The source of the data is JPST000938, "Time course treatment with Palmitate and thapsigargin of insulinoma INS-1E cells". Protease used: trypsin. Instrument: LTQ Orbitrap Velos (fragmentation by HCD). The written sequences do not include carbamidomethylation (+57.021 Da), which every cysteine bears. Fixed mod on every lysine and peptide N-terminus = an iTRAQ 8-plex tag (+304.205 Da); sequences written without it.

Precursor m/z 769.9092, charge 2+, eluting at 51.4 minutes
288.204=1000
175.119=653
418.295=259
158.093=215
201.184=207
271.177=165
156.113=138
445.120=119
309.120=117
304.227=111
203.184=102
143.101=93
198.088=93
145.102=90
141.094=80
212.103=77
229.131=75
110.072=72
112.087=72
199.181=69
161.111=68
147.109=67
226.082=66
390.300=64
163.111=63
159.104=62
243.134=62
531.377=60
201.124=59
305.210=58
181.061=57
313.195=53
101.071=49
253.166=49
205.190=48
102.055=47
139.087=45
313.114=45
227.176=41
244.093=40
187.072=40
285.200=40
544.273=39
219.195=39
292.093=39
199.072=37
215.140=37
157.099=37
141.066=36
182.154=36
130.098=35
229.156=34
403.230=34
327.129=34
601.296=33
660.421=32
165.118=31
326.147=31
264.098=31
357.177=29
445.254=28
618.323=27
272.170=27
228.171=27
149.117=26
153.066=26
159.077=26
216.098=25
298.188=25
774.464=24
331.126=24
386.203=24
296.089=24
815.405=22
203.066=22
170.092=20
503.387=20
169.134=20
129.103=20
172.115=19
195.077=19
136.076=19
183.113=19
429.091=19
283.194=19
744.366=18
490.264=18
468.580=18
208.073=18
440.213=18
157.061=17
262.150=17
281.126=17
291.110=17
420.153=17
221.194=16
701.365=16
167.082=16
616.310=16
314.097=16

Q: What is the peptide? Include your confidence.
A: LLENM[Oxidation]QSDLR (99%)

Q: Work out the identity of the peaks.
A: 101.071: imm. Q; 102.055: imm. E; 112.087: imm. R-NH3; 158.093: y1-NH3; 175.119: y1; 198.088: int. QS-H2O; 203.066: int. SD; 215.140: int. LE-CO; 216.098: int. QS; 226.082: int. EN-H2O; 243.134: int. LE; 244.093: int. EN; 271.177: y2-NH3; 288.204: y2; 305.210: tag ion; 313.114: int. QSD-H2O; 331.126: int. QSD; 357.177: int. LEN; 386.203: y3-NH3; 390.300: a1; 403.230: y3; 418.295: b1; 440.213: y7^2; 490.264: y4; 503.387: a2; 531.377: b2; 601.296: y5-NH3; 618.323: y5; 660.421: b3; 701.365: y6-CH4SO; 774.464: b4; 815.405: y7-CH4SO

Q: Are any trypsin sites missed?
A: No missed sites.

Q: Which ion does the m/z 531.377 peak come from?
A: That's b2 at m/z 531.377, in other words the first 2 residues (LL), charge 1+.